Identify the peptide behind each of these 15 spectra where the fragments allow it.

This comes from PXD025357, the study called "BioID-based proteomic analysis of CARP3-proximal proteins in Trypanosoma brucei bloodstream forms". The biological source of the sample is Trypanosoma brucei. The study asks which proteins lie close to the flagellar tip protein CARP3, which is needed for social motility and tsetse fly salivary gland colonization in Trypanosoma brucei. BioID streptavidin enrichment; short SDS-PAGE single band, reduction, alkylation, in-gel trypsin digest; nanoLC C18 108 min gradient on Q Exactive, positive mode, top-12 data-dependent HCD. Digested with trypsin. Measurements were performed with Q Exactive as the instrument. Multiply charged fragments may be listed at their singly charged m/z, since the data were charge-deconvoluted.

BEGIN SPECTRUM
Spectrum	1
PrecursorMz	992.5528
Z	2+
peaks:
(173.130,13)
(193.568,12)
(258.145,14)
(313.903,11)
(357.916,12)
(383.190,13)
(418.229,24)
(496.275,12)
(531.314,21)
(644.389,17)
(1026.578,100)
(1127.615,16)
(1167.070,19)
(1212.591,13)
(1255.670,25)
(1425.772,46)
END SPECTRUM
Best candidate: LGSTSLGIQTPDAVIIAAEK
Estimated probability: 0.90
Other contenders: -
Fragment annotation: y10 (1026.578) | y14 (1425.772) | y12 (1255.670) | y4 (418.229) | y5 (531.314) | y6 (644.389) | y11 (1127.615) | b3 (258.145) | int. PDAV (383.190) | int. PDAVI (496.275)

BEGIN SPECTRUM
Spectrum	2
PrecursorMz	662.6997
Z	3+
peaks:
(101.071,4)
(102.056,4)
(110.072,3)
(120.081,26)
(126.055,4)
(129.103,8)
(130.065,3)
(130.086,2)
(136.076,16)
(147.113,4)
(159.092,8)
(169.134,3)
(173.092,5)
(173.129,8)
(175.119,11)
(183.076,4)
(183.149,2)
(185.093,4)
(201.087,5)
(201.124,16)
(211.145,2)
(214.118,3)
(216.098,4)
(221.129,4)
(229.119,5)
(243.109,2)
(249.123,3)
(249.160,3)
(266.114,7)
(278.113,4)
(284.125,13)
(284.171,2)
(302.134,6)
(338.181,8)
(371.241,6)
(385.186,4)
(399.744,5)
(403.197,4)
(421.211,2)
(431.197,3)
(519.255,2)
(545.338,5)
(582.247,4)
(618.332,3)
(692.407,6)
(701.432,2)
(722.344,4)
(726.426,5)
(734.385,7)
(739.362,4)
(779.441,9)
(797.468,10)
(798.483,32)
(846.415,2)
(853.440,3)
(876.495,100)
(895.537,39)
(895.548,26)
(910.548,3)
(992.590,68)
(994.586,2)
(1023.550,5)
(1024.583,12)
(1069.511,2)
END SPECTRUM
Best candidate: YLNQVYNVPPPSQVLVR
Estimated probability: 0.90
Other contenders: -
Fragment annotation: y9 (992.590) | y8 (895.537) | y7 (798.483) | immonium Y (136.076) | y1 (175.119) | y7++ (399.744) | immonium Q (101.071) | a2 (249.160) | b5 (618.332) | b4 (519.255) | y6 (701.432)

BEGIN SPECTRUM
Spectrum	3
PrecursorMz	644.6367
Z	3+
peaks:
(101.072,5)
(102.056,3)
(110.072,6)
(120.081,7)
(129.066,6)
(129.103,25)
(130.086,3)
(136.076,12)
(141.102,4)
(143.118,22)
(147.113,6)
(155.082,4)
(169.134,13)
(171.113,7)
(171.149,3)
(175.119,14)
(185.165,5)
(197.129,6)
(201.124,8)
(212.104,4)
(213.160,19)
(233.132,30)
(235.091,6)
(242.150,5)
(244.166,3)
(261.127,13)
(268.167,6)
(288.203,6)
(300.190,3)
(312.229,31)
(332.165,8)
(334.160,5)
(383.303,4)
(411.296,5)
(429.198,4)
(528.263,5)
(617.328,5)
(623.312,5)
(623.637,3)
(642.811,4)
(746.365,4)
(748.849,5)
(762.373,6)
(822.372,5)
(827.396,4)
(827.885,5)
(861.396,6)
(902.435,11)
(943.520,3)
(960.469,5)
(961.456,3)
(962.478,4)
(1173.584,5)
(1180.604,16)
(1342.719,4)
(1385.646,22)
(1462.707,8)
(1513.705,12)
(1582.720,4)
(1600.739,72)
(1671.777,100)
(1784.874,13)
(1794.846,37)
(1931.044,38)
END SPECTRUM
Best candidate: M[Oxidation]LASQTATC[Carbamidomethyl]ISEEYRR
Estimated probability: 0.90
Other contenders: -
Fragment annotation: y14 (1671.777) | y13 (1600.739) | a2 (233.132) | y11 (1385.646) | y1 (175.119) | y15 (1784.874) | b2 (261.127) | y12 (1513.705) | immonium Y (136.076) | int. IS (201.124) | b3 (332.165) | b2-CH4SO (197.129) | b3-CH4SO (268.167) | immonium Q (101.072) | y6-NH3 (822.372) | y12-NH3++ (748.849) | y14-NH3++ (827.885) | y14-H2O++ (827.396) | y10++ (642.811) | y13-H2O (1582.720) | immonium E (102.056)

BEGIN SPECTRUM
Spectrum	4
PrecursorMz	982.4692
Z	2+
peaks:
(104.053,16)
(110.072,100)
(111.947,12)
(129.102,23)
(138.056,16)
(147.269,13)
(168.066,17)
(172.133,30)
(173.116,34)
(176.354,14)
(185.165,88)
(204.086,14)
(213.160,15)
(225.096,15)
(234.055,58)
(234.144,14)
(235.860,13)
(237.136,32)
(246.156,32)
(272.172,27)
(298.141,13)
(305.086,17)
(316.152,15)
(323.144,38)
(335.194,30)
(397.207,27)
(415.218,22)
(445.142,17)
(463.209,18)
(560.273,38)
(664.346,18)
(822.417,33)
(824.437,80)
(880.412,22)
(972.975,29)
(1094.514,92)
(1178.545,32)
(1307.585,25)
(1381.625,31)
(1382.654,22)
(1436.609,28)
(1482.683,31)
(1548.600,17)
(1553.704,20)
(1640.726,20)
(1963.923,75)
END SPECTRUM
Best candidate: IVDSLEEEEQQDLTTSK
Estimated probability: 0.90
Other contenders: -
Fragment annotation: a2 (185.165) | precursor (1963.923) | y10 (1178.545) | y3 (335.194) | b4-H2O (397.207) | y11 (1307.585) | y1-H2O (129.102) | b4 (415.218) | y6 (664.346) | b2 (213.160) | y2 (234.144)

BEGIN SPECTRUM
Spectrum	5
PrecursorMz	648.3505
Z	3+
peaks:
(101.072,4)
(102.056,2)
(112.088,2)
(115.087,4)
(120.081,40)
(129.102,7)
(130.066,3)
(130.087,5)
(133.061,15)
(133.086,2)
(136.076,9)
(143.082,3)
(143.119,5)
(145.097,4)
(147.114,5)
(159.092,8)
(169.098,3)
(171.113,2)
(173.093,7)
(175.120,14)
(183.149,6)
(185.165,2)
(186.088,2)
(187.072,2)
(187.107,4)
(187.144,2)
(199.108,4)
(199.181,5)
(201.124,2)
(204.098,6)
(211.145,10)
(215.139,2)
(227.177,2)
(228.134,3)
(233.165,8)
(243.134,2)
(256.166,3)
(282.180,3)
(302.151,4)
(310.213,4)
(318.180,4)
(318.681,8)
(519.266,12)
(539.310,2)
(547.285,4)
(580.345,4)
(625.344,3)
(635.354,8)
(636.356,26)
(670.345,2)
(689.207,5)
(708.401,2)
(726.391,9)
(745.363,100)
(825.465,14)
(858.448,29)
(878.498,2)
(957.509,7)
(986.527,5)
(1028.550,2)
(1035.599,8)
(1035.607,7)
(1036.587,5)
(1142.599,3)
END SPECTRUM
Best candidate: ATFSPALLNAVLPESWAR
Estimated probability: 0.90
Other contenders: -
Fragment annotation: y6 (745.363) | immonium F (120.081) | y7 (858.448) | y1 (175.120) | y4 (519.266) | int. LP (211.145) | immonium W (159.092) | y8 (957.509) | b2 (173.093) | int. LP-CO (183.149) | int. LL-CO (199.181) | int. AV-CO (143.119) | b10 (986.527) | b3-H2O (302.151) | a2 (145.097) | int. PALLNA (580.345) | int. VLP (310.213) | int. LN (228.134) | y10 (1142.599) | int. PA (169.098) | int. PAL (282.180) | y9 (1028.550) | int. AV (171.113) | b7-H2O (670.345) | int. NA (186.088) | immonium R-NH3 (112.088) | int. LL (227.177) | immonium E (102.056)

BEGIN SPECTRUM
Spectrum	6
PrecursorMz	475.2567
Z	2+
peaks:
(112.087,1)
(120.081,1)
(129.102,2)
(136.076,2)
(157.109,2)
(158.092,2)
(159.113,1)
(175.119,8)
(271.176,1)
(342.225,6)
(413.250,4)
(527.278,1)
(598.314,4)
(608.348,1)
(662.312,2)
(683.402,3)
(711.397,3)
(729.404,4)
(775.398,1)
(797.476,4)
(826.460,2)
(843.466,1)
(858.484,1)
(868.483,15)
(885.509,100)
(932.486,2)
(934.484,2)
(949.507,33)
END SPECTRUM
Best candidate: RGM[Oxidation]VMALR
Estimated probability: 0.50
Other contenders: RGMVM[Oxidation]ALR (prob. 0.40)
Localization is not certain.
Fragment annotation for the leading candidate: precursor (949.507) | y1 (175.119) | y7-CH4SO (729.404) | b6-CH4SO (598.314) | b7-CH4SO (711.397) | y1-NH3 (158.092) | b6 (662.312) | y1-H2O (157.109) | immonium R-NH3 (112.087) | b7 (775.398) | y2-NH3 (271.176) | b5-CH4SO (527.278)

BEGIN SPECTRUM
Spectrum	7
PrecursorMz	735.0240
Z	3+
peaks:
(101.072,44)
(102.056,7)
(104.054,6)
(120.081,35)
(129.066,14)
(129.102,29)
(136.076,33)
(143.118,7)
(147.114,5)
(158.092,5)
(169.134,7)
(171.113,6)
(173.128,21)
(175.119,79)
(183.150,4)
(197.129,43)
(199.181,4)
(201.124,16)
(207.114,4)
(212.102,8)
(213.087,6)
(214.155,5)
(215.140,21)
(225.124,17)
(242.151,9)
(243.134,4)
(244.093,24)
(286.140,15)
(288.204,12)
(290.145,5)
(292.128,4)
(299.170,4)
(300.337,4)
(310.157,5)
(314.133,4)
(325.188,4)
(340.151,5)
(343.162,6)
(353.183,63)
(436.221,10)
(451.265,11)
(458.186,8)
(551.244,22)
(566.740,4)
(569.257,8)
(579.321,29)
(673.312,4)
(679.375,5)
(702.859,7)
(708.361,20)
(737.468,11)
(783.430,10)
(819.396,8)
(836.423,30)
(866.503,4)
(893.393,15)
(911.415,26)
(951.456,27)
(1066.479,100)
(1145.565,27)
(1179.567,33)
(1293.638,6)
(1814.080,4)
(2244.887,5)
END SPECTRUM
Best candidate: [Gln->pyro-Glu]-QLQTDVNELLDDQEQYIR
Estimated probability: 0.99
Other contenders: -
Fragment annotation: y8 (1066.479) | y1 (175.119) | b3 (353.183) | immonium Q (101.072) | a2 (197.129) | y9 (1179.567) | immonium Y (136.076) | y6 (836.423) | y4 (579.321) | y7 (951.456) | b8 (911.415) | int. NE (244.093) | b5-H2O (551.244) | int. EL-CO (215.140) | y5 (708.361) | b2 (225.124) | b8-H2O (893.393) | y2 (288.204) | y3 (451.265) | b4-H2O (436.221) | int. LQ (242.151) | b5 (569.257) | int. DVNE (458.186) | y6-NH3 (819.396) | immonium E (102.056) | int. VNE (343.162) | int. LQ-CO (214.155) | y1-NH3 (158.092) | int. QY (292.128) | b2-H2O (207.114) | a3 (325.188) | int. EL (243.134)

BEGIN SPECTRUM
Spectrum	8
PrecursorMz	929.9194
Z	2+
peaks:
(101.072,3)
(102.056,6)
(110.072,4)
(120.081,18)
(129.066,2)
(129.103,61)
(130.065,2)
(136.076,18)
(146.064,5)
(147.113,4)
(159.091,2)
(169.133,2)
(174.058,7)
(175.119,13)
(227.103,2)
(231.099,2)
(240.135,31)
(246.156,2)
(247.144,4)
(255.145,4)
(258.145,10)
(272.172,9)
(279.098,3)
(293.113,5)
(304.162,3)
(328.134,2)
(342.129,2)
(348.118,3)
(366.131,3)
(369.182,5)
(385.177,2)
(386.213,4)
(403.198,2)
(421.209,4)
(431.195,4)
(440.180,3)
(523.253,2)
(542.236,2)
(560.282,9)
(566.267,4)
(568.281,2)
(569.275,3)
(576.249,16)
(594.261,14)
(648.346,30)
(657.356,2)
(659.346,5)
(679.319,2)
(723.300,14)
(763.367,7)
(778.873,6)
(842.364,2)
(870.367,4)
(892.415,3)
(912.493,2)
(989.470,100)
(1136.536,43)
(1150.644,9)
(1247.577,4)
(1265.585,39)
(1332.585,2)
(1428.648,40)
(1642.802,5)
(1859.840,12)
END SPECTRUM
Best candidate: [Acetyl]-MEKYEFPEDYVNPR
Estimated probability: 0.99
Other contenders: -
Fragment annotation: y8 (989.470) | y9 (1136.536) | y11 (1428.648) | y10 (1265.585) | int. EK-H2O (240.135) | y5 (648.346) | immonium F (120.081) | immonium Y (136.076) | b4-H2O (576.249) | b4 (594.261) | b5 (723.300) | y1 (175.119) | int. EK (258.145) | y2 (272.172) | y6 (763.367) | b1 (174.058) | immonium E (102.056) | y12++ (778.873) | a1 (146.064) | int. YE (293.113) | b6 (870.367) | b3 (431.195) | y2-NH3 (255.145) | y3 (386.213) | int. EKY (421.209) | a4 (566.267) | y10-H2O (1247.577) | int. YEF (440.180) | y7 (892.415) | int. DY (279.098) | int. KYEF (568.281) | int. PE (227.103) | int. PED (342.129) | a3 (403.198)

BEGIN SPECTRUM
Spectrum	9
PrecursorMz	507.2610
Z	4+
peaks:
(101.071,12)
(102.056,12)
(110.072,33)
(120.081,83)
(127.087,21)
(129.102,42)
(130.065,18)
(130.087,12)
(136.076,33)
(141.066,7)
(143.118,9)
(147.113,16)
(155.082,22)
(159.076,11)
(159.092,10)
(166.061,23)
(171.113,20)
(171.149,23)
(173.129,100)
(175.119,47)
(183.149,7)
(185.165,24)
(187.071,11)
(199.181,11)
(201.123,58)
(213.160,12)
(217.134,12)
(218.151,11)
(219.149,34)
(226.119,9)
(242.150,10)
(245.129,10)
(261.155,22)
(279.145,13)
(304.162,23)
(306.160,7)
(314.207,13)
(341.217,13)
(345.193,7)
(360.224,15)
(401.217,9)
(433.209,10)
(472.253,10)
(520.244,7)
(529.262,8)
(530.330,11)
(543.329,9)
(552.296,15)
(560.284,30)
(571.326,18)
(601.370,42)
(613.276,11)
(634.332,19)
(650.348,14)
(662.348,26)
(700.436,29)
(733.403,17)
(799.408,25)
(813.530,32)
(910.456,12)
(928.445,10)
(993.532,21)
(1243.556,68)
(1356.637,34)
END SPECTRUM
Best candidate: VVAGPFVLGEEEHTKEER
Estimated probability: 0.98
Other contenders: -
Fragment annotation: immonium F (120.081) | y10 (1243.556) | y1 (175.119) | y11 (1356.637) | immonium H (110.072) | y5 (662.348) | y6 (799.408) | a2 (171.149) | y2 (304.162) | b6 (571.326) | immonium E (102.056) | y10-H2O++ (613.276) | y7 (928.445) | y3 (433.209) | a6 (543.329) | int. AGP (226.119) | int. GPFV (401.217) | y8-H2O++ (520.244)

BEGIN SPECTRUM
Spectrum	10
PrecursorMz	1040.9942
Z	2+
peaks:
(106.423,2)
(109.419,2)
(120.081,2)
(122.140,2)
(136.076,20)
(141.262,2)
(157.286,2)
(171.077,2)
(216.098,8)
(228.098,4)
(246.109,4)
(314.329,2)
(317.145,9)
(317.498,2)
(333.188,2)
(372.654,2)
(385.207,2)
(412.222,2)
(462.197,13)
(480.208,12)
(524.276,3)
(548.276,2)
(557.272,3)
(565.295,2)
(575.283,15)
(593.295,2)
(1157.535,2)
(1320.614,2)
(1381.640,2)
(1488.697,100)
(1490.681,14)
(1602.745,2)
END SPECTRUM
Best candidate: TSGAYLPAYEEEFVSYVR
Estimated probability: 0.90
Other contenders: -
Fragment annotation: y12 (1488.697) | immonium Y (136.076) | b6-H2O (575.283) | b5-H2O (462.197) | b5 (480.208) | b4 (317.145) | int. SGA (216.098) | b3 (246.109) | b3-H2O (228.098) | y4 (524.276) | y10 (1320.614) | a6 (565.295) | b6 (593.295) | y9 (1157.535) | b2-H2O (171.077) | immonium F (120.081)

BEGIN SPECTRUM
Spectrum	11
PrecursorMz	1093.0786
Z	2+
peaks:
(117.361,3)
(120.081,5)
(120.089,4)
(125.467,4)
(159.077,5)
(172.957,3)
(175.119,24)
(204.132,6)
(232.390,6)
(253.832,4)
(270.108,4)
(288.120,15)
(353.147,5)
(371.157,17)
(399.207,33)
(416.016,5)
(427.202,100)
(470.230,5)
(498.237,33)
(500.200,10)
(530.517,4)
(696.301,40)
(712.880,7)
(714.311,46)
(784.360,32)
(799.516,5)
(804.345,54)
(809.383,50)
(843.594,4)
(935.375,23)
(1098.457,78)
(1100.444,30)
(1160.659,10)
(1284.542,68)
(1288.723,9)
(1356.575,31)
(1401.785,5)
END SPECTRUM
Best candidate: [Gln->pyro-Glu]-QTSAEANVLQFDVGAIQLLGK
Estimated probability: 0.90
Other contenders: -
Fragment annotation: b8 (784.360) | b4 (371.157) | b5 (500.200) | y11 (1160.659) | y12 (1288.723) | y2 (204.132) | b4-H2O (353.147) | y13 (1401.785) | y8 (799.516) | immonium F (120.081)

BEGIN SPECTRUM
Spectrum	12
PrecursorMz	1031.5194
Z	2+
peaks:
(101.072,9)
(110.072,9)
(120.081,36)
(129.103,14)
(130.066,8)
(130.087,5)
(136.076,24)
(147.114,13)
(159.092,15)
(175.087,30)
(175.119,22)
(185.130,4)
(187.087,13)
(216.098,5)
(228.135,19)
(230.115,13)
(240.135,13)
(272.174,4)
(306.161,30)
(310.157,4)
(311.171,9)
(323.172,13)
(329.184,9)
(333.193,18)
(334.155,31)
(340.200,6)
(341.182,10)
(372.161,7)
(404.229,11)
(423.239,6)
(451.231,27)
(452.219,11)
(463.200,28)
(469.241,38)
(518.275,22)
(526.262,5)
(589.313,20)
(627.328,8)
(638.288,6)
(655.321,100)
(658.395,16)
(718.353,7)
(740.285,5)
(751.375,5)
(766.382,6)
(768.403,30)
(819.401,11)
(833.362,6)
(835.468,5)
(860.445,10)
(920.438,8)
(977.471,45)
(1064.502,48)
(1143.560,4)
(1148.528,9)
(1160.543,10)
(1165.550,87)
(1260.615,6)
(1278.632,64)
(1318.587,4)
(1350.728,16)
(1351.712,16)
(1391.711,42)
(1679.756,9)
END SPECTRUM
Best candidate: QVTTISPVTASGASVGDSAGTR
Estimated probability: 0.85
Other contenders: QVTTISPVATSGASVGDSAGTR (prob. 0.05)
The order of two neighbouring residues is in doubt.
Fragment annotation for the leading candidate: y12 (1064.502) | y11 (977.471) | y1 (175.119) | b2 (228.135) | y3 (333.193) | y4 (404.229) | a1 (101.072) | b3 (329.184) | b3-H2O (311.171) | y10 (920.438) | y17-H2O++ (751.375)

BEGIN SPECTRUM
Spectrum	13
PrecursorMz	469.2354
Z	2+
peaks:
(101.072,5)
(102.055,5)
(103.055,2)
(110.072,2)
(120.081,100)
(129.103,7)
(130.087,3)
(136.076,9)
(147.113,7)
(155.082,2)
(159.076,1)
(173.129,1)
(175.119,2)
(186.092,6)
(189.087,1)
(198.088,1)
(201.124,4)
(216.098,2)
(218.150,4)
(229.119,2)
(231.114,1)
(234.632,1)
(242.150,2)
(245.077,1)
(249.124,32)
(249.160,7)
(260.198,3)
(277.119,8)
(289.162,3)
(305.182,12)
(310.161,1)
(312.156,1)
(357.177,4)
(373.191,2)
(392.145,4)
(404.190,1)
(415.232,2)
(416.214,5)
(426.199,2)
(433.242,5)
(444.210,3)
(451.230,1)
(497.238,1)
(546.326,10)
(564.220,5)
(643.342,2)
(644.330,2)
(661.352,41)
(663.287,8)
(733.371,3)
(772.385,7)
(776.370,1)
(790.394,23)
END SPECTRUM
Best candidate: FEDLQSAK
Estimated probability: 0.99
Other contenders: -
Fragment annotation: immonium F (120.081) | y6 (661.352) | a2 (249.124) | y7 (790.394) | y3 (305.182) | y5 (546.326) | b2 (277.119) | y1 (147.113) | y7-H2O (772.385) | y1-H2O (129.103) | y4-NH3 (416.214) | immonium Q (101.072) | immonium E (102.055) | y4 (433.242) | b3 (392.145) | y2-NH3 (201.124) | int. DLQ (357.177) | y2 (218.150) | y1-NH3 (130.087) | int. DLQS (444.210) | y4-H2O (415.232) | int. QS (216.098) | y6-NH3 (644.330) | int. LQ (242.150) | int. DL (229.119) | y6-H2O (643.342) | int. QS-H2O (198.088) | int. ED (245.077) | int. SA (159.076)

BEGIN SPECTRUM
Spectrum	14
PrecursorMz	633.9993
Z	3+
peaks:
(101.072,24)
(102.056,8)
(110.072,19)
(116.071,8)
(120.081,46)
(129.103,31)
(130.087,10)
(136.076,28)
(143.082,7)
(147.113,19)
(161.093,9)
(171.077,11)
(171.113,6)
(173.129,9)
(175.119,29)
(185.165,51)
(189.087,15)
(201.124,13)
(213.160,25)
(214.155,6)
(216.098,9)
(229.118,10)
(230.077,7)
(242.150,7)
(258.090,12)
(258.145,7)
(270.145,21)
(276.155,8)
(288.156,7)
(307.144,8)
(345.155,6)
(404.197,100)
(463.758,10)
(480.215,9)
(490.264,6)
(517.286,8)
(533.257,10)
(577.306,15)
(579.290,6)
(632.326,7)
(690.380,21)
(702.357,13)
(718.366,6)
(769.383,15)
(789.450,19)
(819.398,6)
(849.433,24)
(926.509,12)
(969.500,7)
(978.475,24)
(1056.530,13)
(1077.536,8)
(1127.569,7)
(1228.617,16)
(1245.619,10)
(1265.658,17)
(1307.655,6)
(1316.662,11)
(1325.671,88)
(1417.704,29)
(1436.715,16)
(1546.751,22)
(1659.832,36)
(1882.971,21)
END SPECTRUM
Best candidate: IVFSQPTASSLHVQEEK
Estimated probability: 0.99
Other contenders: -
Fragment annotation: y12 (1325.671) | a2 (185.165) | immonium F (120.081) | y1-H2O (129.103) | b2 (213.160) | immonium Q (101.072) | int. PTA (270.145) | immonium H (110.072) | y1 (147.113) | y11 (1228.617) | y6 (769.383) | y9 (1056.530) | y4 (533.257) | y1-NH3 (130.087) | immonium E (102.056) | y2 (276.155) | y8 (969.500) | y5 (632.326) | int. SSL (288.156) | y10 (1127.569) | y2-H2O (258.145) | y13-H2O++ (718.366) | y12-H2O (1307.655)

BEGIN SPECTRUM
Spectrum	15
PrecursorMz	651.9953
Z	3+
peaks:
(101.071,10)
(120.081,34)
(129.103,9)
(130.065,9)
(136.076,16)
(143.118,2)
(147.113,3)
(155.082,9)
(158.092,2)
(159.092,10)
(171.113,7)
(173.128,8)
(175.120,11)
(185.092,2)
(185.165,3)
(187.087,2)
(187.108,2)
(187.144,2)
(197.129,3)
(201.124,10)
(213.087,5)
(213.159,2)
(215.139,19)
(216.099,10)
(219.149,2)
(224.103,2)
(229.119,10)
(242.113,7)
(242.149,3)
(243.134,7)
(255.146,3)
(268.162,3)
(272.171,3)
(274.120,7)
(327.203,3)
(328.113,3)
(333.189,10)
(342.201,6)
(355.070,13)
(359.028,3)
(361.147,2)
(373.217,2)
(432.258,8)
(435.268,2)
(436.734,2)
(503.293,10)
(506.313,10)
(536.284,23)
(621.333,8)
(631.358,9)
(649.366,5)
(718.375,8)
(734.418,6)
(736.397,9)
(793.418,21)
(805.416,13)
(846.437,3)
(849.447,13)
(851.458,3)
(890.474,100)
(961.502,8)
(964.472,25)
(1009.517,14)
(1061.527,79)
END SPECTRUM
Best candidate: IDLYSWSQAPGSIYTPR
Estimated probability: 0.99
Other contenders: -
Fragment annotation: y8 (890.474) | y4 (536.284) | y7 (793.418) | immonium Y (136.076) | y1 (175.120) | immonium W (159.092) | b2 (229.119) | a2 (201.124) | immonium Q (101.071) | y5-H2O (631.358) | y6 (736.397) | y9 (961.502) | y6-H2O (718.375) | int. PGS (242.113) | b3 (342.201) | y5 (649.366) | y2 (272.171) | y2-NH3 (255.146) | y8-H2O++ (436.734) | int. PGS-H2O (224.103) | y3 (373.217) | int. SWS (361.147) | y1-NH3 (158.092)